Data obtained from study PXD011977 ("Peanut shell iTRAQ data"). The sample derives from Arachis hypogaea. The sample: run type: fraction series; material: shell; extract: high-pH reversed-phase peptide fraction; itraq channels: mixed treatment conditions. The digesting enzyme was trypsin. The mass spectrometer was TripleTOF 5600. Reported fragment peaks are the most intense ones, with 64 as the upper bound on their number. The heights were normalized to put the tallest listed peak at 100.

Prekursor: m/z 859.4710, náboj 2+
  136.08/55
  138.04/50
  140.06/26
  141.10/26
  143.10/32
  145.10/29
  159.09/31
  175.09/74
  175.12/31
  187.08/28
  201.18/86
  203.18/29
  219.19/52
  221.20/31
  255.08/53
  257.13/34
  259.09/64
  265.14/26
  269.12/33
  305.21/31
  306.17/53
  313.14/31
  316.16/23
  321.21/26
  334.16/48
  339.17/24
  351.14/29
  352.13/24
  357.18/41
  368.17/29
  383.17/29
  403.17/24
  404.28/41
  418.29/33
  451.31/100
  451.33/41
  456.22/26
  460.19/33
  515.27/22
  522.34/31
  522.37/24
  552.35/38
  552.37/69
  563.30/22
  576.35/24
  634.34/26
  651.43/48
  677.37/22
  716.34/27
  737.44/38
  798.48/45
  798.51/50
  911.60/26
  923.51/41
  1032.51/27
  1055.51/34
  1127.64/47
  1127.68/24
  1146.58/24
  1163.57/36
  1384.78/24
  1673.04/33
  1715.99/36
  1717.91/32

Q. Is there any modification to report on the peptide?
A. Yes, modified as follows: an iTRAQ 8-plex tag on K12.

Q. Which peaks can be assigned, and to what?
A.
m/z 451.31: y1
m/z 552.37: y2
m/z 651.43: y3
m/z 798.51: y4
m/z 911.60: y5
m/z 1127.68: y7
m/z 1384.78: y10
m/z 334.16: b2
m/z 403.17: b3-H2O
m/z 460.19: b4-H2O
m/z 306.17: a2
m/z 159.09: W immonium

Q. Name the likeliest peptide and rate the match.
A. FWSGIESLFVTK(itraq8)
Chance of being right: 0.99
Could also be: none in contention

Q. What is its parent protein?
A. Protein SIEVE ELEMENT OCCLUSION B (DS421_19g660000, A0A6B9V9X0), residues 535 to 546 (not unique: other genes encoding it, 1).

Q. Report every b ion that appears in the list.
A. b2.

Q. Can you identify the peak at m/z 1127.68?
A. You are looking at y7 at m/z 1127.68, which corresponds to the last 7 residues (ESLFVTK), charge 1+.

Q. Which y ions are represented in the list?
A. y1, y2, y3, y4, y5, y7 and y10.